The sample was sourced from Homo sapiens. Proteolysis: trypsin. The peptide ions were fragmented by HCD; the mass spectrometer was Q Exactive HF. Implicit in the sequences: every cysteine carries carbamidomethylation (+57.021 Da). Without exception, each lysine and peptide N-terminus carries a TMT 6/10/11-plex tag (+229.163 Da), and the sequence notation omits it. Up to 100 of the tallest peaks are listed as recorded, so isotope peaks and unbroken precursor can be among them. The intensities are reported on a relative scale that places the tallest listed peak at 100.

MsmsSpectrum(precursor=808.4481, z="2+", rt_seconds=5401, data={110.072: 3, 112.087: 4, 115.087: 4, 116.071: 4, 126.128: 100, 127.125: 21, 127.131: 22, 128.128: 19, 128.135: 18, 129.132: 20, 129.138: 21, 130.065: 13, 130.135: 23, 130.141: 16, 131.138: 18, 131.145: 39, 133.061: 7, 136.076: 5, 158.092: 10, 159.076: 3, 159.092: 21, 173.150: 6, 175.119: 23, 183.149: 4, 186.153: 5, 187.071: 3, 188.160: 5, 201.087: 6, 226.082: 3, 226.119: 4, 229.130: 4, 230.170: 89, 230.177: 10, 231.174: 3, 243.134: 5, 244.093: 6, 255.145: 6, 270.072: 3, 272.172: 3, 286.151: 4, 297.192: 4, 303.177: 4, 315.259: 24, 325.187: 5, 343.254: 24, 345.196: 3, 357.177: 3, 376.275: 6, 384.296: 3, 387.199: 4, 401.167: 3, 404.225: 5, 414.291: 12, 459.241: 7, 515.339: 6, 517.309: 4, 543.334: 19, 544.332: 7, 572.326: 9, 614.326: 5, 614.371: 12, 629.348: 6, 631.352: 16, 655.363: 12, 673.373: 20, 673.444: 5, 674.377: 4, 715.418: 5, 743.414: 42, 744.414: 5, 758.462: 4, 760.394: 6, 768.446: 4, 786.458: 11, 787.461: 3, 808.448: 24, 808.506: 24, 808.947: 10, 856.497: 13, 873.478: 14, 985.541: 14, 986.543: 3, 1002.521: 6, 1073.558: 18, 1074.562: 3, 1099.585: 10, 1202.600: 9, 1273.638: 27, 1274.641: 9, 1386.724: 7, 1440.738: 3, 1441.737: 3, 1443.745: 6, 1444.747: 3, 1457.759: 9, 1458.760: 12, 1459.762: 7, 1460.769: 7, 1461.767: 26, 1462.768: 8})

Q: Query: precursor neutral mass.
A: Subtract 1.00728 from the m/z and multiply the result by 2: 1614.882 Da.

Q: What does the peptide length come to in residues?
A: The peptide is 13 residues long.

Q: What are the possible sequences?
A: IAEAEIENLTGAR
Match probability: 99%

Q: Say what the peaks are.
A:
- 175.12: y1
- 303.18: y3
- 404.23: y4
- 517.31: y5
- 631.35: y6
- 760.39: y7
- 873.48: y8
- 1002.52: y9
- 1073.56: y10
- 1202.60: y11
- 1273.64: y12
- 343.25: b1
- 414.29: b2
- 543.33: b3
- 614.37: b4
- 743.41: b5
- 856.50: b6
- 985.54: b7
- 1099.59: b8
- 158.09: y1-NH3
- 229.13: y2-NH3
- 286.15: y3-NH3
- 387.20: y4-NH3
- 614.33: y6-NH3
- 315.26: a1
- 515.34: a3
- 715.42: a5
- 808.45: precursor++
- 159.08: internal TG
- 201.09: internal AE
- 226.08: internal EN-H2O
- 243.13: internal EI
- 244.09: internal EN
- 357.18: internal IEN
- 401.17: internal AEAE
- 112.09: Imm-R-NH3
- 230.17: whole tag
- 126.13: reporter
- 127.13: reporter
- 127.13: reporter
- 128.13: reporter
- 128.14: reporter
- 129.13: reporter
- 129.14: reporter
- 130.14: reporter
- 130.14: reporter
- 131.14: reporter
- 131.15: reporter
- 231.17: whole tag isotope
- 744.41: b5 isotope
- 808.95: precursor++ isotope
- 986.54: b7 isotope
- 1074.56: y10 isotope
- 1274.64: y12 isotope